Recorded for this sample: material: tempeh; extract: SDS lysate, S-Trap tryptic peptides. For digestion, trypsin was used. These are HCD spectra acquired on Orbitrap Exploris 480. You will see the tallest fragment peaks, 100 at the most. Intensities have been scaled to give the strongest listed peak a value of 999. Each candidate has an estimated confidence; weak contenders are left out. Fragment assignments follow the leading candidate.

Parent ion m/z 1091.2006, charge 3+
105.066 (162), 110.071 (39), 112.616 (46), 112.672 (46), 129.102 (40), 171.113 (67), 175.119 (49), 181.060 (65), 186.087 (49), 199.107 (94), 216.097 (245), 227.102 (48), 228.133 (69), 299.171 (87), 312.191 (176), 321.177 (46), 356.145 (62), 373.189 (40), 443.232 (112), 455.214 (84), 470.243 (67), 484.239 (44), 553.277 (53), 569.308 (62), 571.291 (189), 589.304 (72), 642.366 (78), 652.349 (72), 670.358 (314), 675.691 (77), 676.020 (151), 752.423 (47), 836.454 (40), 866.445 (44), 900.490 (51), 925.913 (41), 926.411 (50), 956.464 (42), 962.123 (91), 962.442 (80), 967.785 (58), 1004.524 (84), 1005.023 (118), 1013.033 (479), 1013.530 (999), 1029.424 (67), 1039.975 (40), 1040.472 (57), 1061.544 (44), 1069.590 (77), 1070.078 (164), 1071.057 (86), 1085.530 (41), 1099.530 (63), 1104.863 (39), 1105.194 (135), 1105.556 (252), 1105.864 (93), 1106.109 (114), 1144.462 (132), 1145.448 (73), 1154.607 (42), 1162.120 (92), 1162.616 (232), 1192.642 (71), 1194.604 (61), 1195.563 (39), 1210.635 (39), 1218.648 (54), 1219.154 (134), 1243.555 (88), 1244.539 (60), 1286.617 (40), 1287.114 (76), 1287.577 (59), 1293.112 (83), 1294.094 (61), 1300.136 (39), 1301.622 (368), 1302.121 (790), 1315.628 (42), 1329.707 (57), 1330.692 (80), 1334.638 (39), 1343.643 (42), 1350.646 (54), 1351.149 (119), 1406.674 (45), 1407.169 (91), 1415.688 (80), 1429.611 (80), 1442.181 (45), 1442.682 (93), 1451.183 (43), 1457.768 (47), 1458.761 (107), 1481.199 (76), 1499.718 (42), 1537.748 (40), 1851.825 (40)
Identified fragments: y3+ +SSK = 321.177 | y4+ +Y = 484.239 | y8+ = 1029.424 | y9+ +N(deam) = 1144.462 | y11+ +WV = 1429.611 | y15++ = 925.913 | y17++ +LN(deam) = 1039.975 | y22++ = 1301.622 | y23++ +V = 1351.149 | b2+ +TP = 199.107 | b3+ +L = 312.191 | b4+ +M = 443.232 | b5+ +Q = 571.291 | b6+ +V = 670.358 | y1-H2O+ = 129.102 | y22-NH3++ = 1293.112 | y24-NH3++ = 1406.674 | b5-H2O+ = 553.277 | b6-H2O+ = 652.349 | a2+ = 171.113 | a6+ = 642.366 | precursor-NH3+++ = 1085.530 | LMQ internal = 373.189 | PLMQ internal = 470.243 | PLMQV internal = 569.308 | imm(H) = 110.071 | y15++ M+1 = 926.411 | y17++ M+1 = 1040.472 | y22++ M+1 = 1302.121 | y24-NH3++ M+1 = 1407.169
Possible identities: {"TPLMQVPVLVDLN(deam)GNHLWVN(deam)C(cam)EQQYSSK": 0.75, "TPLMQVPVLVDLNGN(deam)HLWVN(deam)C(cam)EQQYSSK": 0.10, "anything else": 0.15}
These differ only in where the modification sits.